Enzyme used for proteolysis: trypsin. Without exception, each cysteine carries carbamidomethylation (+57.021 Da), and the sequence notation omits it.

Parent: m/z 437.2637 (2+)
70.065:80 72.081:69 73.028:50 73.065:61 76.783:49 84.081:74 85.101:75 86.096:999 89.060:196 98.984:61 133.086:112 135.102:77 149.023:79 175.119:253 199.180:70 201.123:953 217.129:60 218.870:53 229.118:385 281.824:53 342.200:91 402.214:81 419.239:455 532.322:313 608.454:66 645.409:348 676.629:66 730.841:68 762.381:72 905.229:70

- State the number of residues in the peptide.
  It contains 7 residues.

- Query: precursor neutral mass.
  The expression (m/z − 1.00728) × 2 evaluates to 872.513 Da.

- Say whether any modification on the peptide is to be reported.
  No reportable modification.

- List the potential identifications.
  1. DLLLPFR - 0.98

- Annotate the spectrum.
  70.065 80 imm(P)
72.081 69 none
73.028 50 none
73.065 61 none
76.783 49 none
84.081 74 none
85.101 75 none
86.096 999 imm(L/I)
89.060 196 none
98.984 61 none
133.086 112 none
135.102 77 none
149.023 79 none
175.119 253 y1
199.180 70 none
201.123 953 a2
217.129 60 none
218.870 53 none
229.118 385 b2
281.824 53 none
342.200 91 b3
402.214 81 y3-NH3
419.239 455 y3
532.322 313 y4
608.454 66 none
645.409 348 y5
676.629 66 none
730.841 68 none
762.381 72 none
905.229 70 none